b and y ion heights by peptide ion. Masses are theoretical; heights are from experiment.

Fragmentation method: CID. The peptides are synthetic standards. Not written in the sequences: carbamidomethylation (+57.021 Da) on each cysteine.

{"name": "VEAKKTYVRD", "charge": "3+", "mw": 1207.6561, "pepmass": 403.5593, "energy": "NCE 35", "masses": [229.12, 276.64, 278.68, 327.17, 329.20, 389.21, 391.21, 455.26, 490.78, 552.28, 555.30, 556.35, 653.33, 781.42], "heights": [17.0, 1.9, 1.9, 3.8, 3.8, 11.3, 11.3, 5.7, 100.0, 7.5, 39.6, 9.4, 5.7, 1.9], "ion": ["b2+", "y4++", "b5++", "y5++", "b6++", "y3+", "y6++", "y7++", "y8++", "y4+", "y9++", "b5+", "y5+", "y6+"]}

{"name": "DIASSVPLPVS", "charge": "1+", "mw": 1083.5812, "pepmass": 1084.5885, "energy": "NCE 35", "masses": [302.17, 415.26, 512.31, 573.29, 611.38, 670.34, 698.41, 783.42, 785.44, 856.48, 880.48, 979.55], "heights": [2.0, 1.0, 100.0, 15.0, 5.0, 2.0, 3.0, 15.0, 6.0, 5.0, 2.0, 19.0], "ion": ["y3+", "y4+", "y5+", "b6+", "y6+", "b7+", "y7+", "b8+", "y8+", "y9+", "b9+", "b10+"]}

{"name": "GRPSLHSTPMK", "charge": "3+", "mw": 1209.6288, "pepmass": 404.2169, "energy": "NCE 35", "masses": [147.11, 278.15, 311.18, 324.68, 350.68, 368.20, 375.21, 398.21, 418.72, 450.73, 467.25, 476.25, 499.26, 511.30, 532.77, 563.29, 648.36, 700.34, 836.44], "heights": [6.0, 1.0, 25.0, 20.0, 7.0, 8.0, 5.0, 100.0, 4.0, 3.0, 4.0, 4.0, 5.0, 11.0, 17.0, 15.0, 1.0, 1.0, 1.0], "ion": ["y1+", "y2+", "b3+", "b6++", "y6++", "b7++", "y3+", "b4+", "b8++", "y8++", "b9++", "y4+", "y9++", "b5+", "b10++", "y5+", "b6+", "y6+", "b8+"]}

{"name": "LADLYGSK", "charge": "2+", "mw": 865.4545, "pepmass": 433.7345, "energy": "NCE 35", "masses": [185.13, 291.17, 300.16, 341.67, 413.24, 454.23, 567.31, 576.30, 682.34, 753.38], "heights": [26.0, 5.0, 7.0, 1.0, 4.0, 11.0, 8.0, 3.0, 100.0, 19.0], "ion": ["b2+", "y3+", "b3+", "y6++", "b4+", "y4+", "y5+", "b5+", "y6+", "y7+"]}

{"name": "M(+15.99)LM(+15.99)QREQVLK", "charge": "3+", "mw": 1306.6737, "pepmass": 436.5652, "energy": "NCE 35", "masses": [261.13, 386.74, 450.77, 475.22, 524.28, 524.75, 581.29], "heights": [9.1, 9.1, 27.3, 9.1, 100.0, 90.9, 54.5], "ion": ["b2+", "y6++", "y7++", "b7++", "y8++", "b8++", "b9++"]}

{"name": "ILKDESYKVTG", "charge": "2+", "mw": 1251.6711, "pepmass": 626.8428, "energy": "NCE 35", "masses": [227.18, 276.16, 355.27, 404.25, 425.22, 470.30, 489.27, 513.76, 538.80, 567.31, 570.30, 589.33, 599.34, 654.35, 686.37, 783.39, 849.44, 898.42, 977.53, 1026.51, 1076.60, 1139.59], "heights": [7.0, 3.0, 3.0, 7.0, 5.0, 13.0, 7.0, 100.0, 43.0, 14.0, 18.0, 38.0, 19.0, 11.0, 5.0, 13.0, 16.0, 39.0, 25.0, 22.0, 15.0, 1.0], "ion": ["b2+", "y3+", "b3+", "y4+", "b7++", "b4+", "b8++", "y9++", "b9++", "y5+", "y10++", "b10++", "b5+", "y6+", "b6+", "y7+", "b7+", "y8+", "b8+", "y9+", "b9+", "y10+"]}

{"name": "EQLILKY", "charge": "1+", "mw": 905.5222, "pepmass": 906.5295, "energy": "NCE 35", "masses": [258.11, 310.18, 371.19, 423.26, 484.28, 536.34, 597.36, 649.43, 725.46], "heights": [6.0, 7.0, 43.0, 11.0, 100.0, 9.0, 48.0, 6.0, 18.0], "ion": ["b2+", "y2+", "b3+", "y3+", "b4+", "y4+", "b5+", "y5+", "b6+"]}

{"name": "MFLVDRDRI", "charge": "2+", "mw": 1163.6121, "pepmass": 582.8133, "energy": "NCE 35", "masses": [279.12, 280.17, 288.20, 337.68, 387.22, 392.20, 403.23, 439.22, 443.76, 491.27, 517.27, 559.33, 606.30, 674.36, 773.43, 877.42, 886.51, 1033.58], "heights": [97.7, 95.4, 44.2, 25.6, 23.3, 100.0, 11.6, 2.3, 51.2, 25.6, 60.4, 86.0, 20.9, 23.3, 20.9, 37.2, 11.6, 2.3], "ion": ["b2+", "y4++", "y2+", "y5++", "y6++", "b3+", "y3+", "b7++", "y7++", "b4+", "b8++", "y4+", "b5+", "y5+", "y6+", "b7+", "y7+", "y8+"]}

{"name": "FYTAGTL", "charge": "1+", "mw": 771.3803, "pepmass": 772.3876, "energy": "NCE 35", "masses": [290.17, 311.14, 361.21, 412.19, 462.26, 483.22, 540.25, 625.32, 641.29], "heights": [1.5, 6.1, 6.1, 13.6, 33.3, 13.6, 22.7, 1.5, 100.0], "ion": ["y3+", "b2+", "y4+", "b3+", "y5+", "b4+", "b5+", "y6+", "b6+"]}

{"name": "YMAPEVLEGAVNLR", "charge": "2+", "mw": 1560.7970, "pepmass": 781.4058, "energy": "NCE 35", "masses": [288.20, 295.11, 366.15, 402.25, 501.31, 550.31, 572.35, 592.24, 598.84, 629.37, 634.35, 691.31, 699.87, 758.42, 804.40, 871.50, 933.44, 970.57, 990.46, 1061.50, 1099.61, 1160.57, 1196.66, 1267.70, 1274.61, 1387.69], "heights": [2.0, 10.0, 8.0, 13.0, 13.0, 1.0, 8.0, 3.0, 100.0, 36.0, 63.0, 17.0, 2.0, 34.0, 9.0, 32.0, 16.0, 9.0, 4.0, 8.0, 3.0, 9.0, 51.0, 17.0, 2.0, 3.0], "ion": ["y2+", "b2+", "b3+", "y3+", "y4+", "y10++", "y5+", "b5+", "y11++", "y6+", "y12++", "b6+", "y13++", "y7+", "b7+", "y8+", "b8+", "y9+", "b9+", "b10+", "y10+", "b11+", "y11+", "y12+", "b12+", "b13+"]}

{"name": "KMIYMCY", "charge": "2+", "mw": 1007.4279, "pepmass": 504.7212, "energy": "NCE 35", "masses": [182.08, 260.14, 334.17, 342.11, 373.23, 414.18, 473.15, 536.29, 636.22, 667.33, 749.30, 827.36], "heights": [40.0, 6.0, 2.0, 77.0, 67.0, 25.0, 48.0, 46.0, 75.0, 81.0, 10.0, 100.0], "ion": ["y1+", "b2+", "b5++", "y2+", "b3+", "b6++", "y3+", "b4+", "y4+", "b5+", "y5+", "b6+"]}

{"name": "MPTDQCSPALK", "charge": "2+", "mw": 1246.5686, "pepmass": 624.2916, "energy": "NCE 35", "masses": [229.10, 260.20, 330.15, 331.23, 402.21, 428.29, 445.18, 459.72, 510.24, 515.32, 558.77, 573.23, 675.35, 733.26, 803.41, 820.30, 918.43, 988.39, 1019.48, 1101.47, 1116.54], "heights": [2.0, 3.0, 5.0, 3.0, 3.0, 19.0, 13.0, 3.0, 5.0, 14.0, 100.0, 8.0, 23.0, 2.0, 20.0, 7.0, 15.0, 8.0, 29.0, 12.0, 15.0], "ion": ["b2+", "y2+", "b3+", "y3+", "y7++", "y4+", "b4+", "y8++", "y9++", "y5+", "y10++", "b5+", "y6+", "b6+", "y7+", "b7+", "y8+", "b9+", "y9+", "b10+", "y10+"]}

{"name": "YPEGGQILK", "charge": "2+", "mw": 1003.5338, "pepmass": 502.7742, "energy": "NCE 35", "masses": [147.11, 260.20, 261.12, 373.28, 390.17, 421.24, 558.36, 615.38, 632.27, 744.43, 745.35, 841.48, 858.44], "heights": [2.0, 4.0, 9.0, 3.0, 8.0, 100.0, 2.0, 17.0, 1.0, 27.0, 12.0, 9.0, 4.0], "ion": ["y1+", "y2+", "b2+", "y3+", "b3+", "y8++", "y5+", "y6+", "b6+", "y7+", "b7+", "y8+", "b8+"]}

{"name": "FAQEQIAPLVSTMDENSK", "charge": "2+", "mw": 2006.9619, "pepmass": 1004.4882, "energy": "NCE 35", "masses": [347.17, 476.21, 477.23, 592.26, 604.27, 717.36, 723.30, 788.39, 824.35, 895.44, 911.38, 1010.45, 1097.60, 1123.53, 1184.63, 1220.58, 1285.68, 1291.62, 1404.70, 1416.72, 1531.75, 1532.76, 1660.79, 1661.81, 1774.83, 1861.86], "heights": [1.0, 2.0, 1.0, 3.0, 6.0, 18.0, 3.0, 36.0, 5.0, 4.0, 38.0, 3.0, 25.0, 1.0, 3.0, 100.0, 2.0, 71.0, 20.0, 3.0, 1.0, 7.0, 1.0, 4.0, 2.0, 2.0], "ion": ["b3+", "b4+", "y4+", "y5+", "b5+", "b6+", "y6+", "b7+", "y7+", "y16++", "y8+", "y9+", "b10+", "y10+", "b11+", "y11+", "b12+", "y12+", "y13+", "b13+", "b14+", "y14+", "b15+", "y15+", "b16+", "b17+"]}